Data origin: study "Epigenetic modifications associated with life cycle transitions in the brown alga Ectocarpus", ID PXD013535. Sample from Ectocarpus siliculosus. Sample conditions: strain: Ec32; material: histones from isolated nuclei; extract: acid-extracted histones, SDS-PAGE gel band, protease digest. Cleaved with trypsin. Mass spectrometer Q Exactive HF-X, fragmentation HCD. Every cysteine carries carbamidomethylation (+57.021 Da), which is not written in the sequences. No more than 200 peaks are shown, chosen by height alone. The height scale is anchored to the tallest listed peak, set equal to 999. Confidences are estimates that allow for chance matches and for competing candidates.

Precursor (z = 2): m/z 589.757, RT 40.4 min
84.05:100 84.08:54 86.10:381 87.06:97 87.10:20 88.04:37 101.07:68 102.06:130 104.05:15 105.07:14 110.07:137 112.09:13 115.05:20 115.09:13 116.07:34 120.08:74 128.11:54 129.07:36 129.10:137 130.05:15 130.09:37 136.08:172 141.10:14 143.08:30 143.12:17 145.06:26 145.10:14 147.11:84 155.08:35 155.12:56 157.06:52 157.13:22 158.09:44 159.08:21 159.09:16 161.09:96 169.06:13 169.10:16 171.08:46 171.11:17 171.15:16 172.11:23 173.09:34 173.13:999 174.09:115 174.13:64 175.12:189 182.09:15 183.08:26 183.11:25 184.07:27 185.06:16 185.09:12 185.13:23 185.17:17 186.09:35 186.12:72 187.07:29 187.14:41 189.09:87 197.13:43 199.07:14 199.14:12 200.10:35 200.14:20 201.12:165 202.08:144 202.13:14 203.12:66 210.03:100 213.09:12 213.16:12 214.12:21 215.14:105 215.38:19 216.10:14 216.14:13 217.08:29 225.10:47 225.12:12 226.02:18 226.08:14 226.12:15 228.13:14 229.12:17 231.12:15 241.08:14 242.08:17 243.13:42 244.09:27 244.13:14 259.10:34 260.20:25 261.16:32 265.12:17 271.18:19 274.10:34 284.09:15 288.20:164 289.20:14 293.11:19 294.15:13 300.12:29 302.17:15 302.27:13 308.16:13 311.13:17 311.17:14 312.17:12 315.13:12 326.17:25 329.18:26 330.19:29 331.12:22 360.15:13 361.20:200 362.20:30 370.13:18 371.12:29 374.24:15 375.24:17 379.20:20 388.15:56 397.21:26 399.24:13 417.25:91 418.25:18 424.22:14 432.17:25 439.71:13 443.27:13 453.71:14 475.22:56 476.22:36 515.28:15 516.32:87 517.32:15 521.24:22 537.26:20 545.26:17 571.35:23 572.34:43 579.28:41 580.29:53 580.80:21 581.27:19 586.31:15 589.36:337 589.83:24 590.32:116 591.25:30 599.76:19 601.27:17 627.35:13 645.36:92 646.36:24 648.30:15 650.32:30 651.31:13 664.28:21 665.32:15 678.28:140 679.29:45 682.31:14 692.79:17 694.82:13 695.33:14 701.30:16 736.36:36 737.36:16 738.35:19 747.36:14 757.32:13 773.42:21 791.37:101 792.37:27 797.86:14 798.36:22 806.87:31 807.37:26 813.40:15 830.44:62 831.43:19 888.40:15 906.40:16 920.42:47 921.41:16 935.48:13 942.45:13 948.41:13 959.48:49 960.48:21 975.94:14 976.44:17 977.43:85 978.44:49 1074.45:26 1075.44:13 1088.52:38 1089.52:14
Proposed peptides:
1. NSGEISDDWR, probability 99%
Explained intensity: 25%
Bonds covered: 6 of 9
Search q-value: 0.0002
From protein: ENTH domain-containing protein (Esi_0279_0032, D7FUU7)
Residues whose order the peaks leave open: N1-S2, S6-D8
Ion assignments: 84.05 Imm-E-H2O, 86.10 Imm-L/I, 87.06 a1+, 87.10 Imm-L/I M+1, 88.04 Imm-D, 102.06 Imm-E, 112.09 Imm-R-NH3, 158.09 y1-NH3+, 159.09 Imm-W, 174.09 a2+, 175.12 y1+, 184.07 b2-H2O+, 185.06 b2-NH3+, 202.08 b2+, 242.08 b3-NH3+, 259.10 b3+, 274.10 internal SGE, 360.15 a4+, 361.20 y2+, 362.20 y2+ M+1, 370.13 b4-H2O+, 371.12 b4-NH3+, 388.15 b4+, 678.28 y5+, 679.29 y5+ M+1, 791.37 y6+, 792.37 y6+ M+1, 920.42 y7+, 977.43 y8+, 978.44 y8+ M+1
Another precursor seems to contribute: SITSENIHSHYEEGQEVEIR [z=4] - 201.12 b2+, 288.20 y2+, 302.17 b3+, 417.25 y3+, 516.32 y4+, 645.36 y5+, 773.42 y6+, 830.44 y7+, 959.48 y8+, 1088.52 y9+